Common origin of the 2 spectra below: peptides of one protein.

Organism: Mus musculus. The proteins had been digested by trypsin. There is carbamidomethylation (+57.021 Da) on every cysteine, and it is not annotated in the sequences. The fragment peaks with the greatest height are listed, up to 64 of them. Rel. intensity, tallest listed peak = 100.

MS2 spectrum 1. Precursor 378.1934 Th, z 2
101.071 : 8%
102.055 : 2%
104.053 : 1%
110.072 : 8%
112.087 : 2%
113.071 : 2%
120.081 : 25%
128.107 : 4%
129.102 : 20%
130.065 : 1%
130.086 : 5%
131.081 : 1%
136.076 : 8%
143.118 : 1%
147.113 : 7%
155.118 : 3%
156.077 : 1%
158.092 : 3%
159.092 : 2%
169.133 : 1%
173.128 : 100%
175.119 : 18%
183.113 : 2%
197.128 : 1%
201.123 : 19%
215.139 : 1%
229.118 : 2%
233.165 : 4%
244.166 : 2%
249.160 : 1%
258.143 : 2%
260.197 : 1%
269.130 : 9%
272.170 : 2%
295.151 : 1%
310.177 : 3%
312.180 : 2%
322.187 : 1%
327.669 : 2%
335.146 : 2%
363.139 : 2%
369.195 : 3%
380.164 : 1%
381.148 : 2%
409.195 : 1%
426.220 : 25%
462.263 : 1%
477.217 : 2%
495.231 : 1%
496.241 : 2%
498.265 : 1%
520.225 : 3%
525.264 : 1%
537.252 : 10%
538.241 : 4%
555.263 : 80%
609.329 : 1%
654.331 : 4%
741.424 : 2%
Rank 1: TVEGGHR
Estimated confidence: secure, 99%
Labelled peaks:
y1	175.12
y2	312.18
y3	369.20
y4	426.22
y5	555.26
y6	654.33
y6^2+	327.67
b2	201.12
y1-NH3	158.09
y2-NH3	295.15
y4-NH3	409.20
y5-H2O	537.25
y5-NH3	538.24
y5-H2O^2+	269.13
b2-H2O	183.11
a2	173.13
VE internal	229.12
EGGH internal	381.15
immonium E	102.06
immonium H	110.07
immonium R-NH3	112.09

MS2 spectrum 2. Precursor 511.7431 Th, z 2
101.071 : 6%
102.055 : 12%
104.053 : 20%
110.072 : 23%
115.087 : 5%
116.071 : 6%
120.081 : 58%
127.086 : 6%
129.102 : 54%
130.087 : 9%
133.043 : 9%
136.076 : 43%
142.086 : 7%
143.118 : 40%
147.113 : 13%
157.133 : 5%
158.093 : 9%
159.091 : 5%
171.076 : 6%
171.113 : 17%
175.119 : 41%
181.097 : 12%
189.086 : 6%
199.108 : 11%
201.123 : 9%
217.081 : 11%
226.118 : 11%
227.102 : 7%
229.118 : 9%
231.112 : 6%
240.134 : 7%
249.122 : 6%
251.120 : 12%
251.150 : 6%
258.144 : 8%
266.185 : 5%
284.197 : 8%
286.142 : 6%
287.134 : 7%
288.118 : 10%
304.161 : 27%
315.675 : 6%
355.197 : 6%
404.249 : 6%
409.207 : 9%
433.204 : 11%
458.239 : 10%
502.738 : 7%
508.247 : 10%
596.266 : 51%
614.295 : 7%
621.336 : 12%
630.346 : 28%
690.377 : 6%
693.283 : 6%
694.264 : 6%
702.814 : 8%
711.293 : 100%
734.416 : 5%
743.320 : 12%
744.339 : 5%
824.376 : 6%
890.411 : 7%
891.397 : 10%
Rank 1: (+27.99)-LGLDYEER
Estimated confidence: probable, 90%
Labelled peaks:
y1	175.12
y2	304.16
y3	433.20
y4	596.27
y5	711.29
y6	824.38
b1	142.09
b2	199.11
y1-NH3	158.09
y2-NH3	287.13
y5-H2O	693.28
y5-NH3	694.26
b2-H2O	181.10
b4-H2O	409.21
a2	171.11
a3	284.20
parent-H2O^2+	502.74
LD-CO internal	201.12
LD internal	229.12
GLD internal	286.14
immonium E	102.06
immonium Y	136.08

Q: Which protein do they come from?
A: Prohibitin-2 (Phb2, O35129).

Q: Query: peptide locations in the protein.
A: TVEGGHR (42-48), LGLDYEER (124-131).

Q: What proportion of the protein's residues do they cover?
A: 5% of the sequence (15 out of 299 residues).